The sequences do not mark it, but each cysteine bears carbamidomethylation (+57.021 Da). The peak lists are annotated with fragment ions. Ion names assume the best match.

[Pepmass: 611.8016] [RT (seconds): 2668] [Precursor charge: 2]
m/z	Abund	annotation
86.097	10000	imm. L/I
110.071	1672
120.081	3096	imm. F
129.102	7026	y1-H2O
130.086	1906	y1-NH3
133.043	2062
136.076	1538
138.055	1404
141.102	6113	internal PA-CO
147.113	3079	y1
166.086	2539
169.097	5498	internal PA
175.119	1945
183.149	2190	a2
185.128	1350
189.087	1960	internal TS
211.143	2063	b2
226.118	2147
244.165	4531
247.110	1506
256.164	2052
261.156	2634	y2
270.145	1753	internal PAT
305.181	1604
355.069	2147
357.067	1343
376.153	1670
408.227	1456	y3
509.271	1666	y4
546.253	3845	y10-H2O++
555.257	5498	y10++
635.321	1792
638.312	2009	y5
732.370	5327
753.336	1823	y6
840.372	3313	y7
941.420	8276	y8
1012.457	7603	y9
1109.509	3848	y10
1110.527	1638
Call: IPATSDETFNK (99%)
Mods: none
Molecular formula: C53H83N13O20
Theoretical neutral mass: 1221.5877 Da
Error: +0.7 ppm
Explained intensity: 69%
Cleavages seen: 10 of 10
Order taken from the database: none

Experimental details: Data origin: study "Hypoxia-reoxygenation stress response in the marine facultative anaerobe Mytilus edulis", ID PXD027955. Sample organism: Mytilus edulis. Conditions of this sample: material: digestive gland mitochondria; extract: phosphoprotein enrichment; treatment: hypoxia-reoxygenation (10 min anoxia, 15 min reoxygenation). Digest: trypsin. The instrument was Q Exactive.